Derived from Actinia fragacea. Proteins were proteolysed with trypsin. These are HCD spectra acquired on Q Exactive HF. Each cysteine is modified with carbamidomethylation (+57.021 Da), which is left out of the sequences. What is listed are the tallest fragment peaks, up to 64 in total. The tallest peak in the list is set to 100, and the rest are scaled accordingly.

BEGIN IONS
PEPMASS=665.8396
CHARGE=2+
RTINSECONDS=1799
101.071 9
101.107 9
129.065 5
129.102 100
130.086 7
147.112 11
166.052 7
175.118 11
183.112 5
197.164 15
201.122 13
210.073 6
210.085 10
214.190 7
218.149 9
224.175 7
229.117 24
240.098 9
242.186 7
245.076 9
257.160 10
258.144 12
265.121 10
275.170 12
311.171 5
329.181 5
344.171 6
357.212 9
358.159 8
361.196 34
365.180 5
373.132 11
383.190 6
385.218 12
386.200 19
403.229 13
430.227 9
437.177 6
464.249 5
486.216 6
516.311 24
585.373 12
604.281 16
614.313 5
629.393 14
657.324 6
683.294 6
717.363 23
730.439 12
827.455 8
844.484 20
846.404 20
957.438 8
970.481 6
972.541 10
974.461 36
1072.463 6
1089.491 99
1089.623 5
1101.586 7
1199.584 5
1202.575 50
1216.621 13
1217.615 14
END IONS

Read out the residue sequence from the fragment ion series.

The precursor ion (m/z 665.8396, charge 2+) has a neutral mass of 1329.665 Da.

y series, C-terminal end first, starting from the mass of water plus a proton (19.018):
y1 175.118: +156.100 = R
y2 361.196: +186.078 = W
y4 604.281: +243.085 = a gap that fits D + Q, or E + N, or G + W (order open)
y5 717.363: +113.082 = L/I
y6 846.404: +129.041 = E
y7 974.461: +128.057 = Q
y8 1089.491: +115.030 = D
y9 1202.575: +113.084 = L/I
Last y -> MH+ (whole peptide): 128.10 = K

b series, reading in from the N-terminus, initial value a proton (1.007):
b2 242.186: +241.179 = a gap that fits K + L/I (order open)
b3 357.212: +115.026 = D
b5 614.313: +257.101 = a gap that fits A + W, or C(+57.02) + P, or E + Q (order open)
b 970.481: +356.168 = an unresolved gap
Last b ion to whole peptide (MH+, less water): 342.18 = a gap that fits R + W (order open)

These steps get as far as KLDQEL[243.085 Da]WR, leaving the gaps open. L stands for leucine or isoleucine, which have the same mass.

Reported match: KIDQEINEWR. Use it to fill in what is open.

243.085: NE, 243.086 by calculation
Calculated mass 1329.668 Da; observed 1329.665 Da.

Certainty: very high
Annotated peaks: 101.071 is Q immonium, 101.107 is a1, 175.118 is y1, 214.190 is a2, 224.175 is b2-H2O, 242.186 is b2, 344.171 is y2-NH3, 357.212 is b3, 361.196 is y2, 373.132 is internal-DQE, 486.216 is internal-IDQE, 604.281 is y4, 614.313 is b5, 657.324 is parent-NH3^2, 717.363 is y5, 846.404 is y6, 957.438 is y7-NH3, 970.481 is b8, 974.461 is y7, 1072.463 is y8-NH3, 1089.491 is y8, 1202.575 is y9